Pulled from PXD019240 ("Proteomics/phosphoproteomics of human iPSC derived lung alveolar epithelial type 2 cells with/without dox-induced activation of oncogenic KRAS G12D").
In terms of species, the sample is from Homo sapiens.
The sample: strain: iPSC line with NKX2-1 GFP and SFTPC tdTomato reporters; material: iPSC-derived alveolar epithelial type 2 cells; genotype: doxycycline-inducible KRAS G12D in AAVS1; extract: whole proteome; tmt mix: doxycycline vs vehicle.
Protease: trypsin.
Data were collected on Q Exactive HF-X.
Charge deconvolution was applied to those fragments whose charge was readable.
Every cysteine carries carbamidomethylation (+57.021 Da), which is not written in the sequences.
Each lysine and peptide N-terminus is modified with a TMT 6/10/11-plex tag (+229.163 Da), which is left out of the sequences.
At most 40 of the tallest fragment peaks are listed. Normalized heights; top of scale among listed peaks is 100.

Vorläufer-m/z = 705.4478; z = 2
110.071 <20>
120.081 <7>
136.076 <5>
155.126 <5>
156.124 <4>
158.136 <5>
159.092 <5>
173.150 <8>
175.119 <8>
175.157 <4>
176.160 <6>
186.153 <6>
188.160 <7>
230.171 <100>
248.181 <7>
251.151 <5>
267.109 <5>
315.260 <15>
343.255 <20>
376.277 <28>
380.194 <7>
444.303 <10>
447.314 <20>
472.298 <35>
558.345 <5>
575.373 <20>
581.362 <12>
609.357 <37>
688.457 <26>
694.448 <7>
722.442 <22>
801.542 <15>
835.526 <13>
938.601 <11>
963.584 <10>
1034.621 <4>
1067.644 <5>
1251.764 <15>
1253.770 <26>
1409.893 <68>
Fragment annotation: 376.277 [y1 +K]; 447.314 [y2 +A]; 575.373 [y3 +Q]; 688.457 [y4 +L]; 801.542 [y5 +L]; 938.601 [y6 +H]; 1067.644 [y7 +E]; 343.255 [b1 +L]; 472.298 [b2 +E]; 609.357 [b3 +H]; 722.442 [b4 +L]; 835.526 [b5 +L]; 963.584 [b6 +Q]; 1034.621 [b7 +A]; 558.345 [y3-NH3]; 315.260 [a1]; 444.303 [a2]; 581.362 [a3]; 694.448 [a4]; 1409.893 [parent]; 251.151 [internal HL]; 267.109 [internal EH]; 380.194 [internal EHL]; 110.071 [Imm-H]; 230.171 [cleaved tag]
Proposed sequence: LEHLLQAK
Estimated confidence: high
Alternative assignments: none
Molecular formula: C59[13C]8H114N14[15N]2O16
Calculated mass: 1408.8808 Da
Error: +0.2 ppm
Matched intensity: 82%
Bonds covered: 7 of 7
Organism: Homo sapiens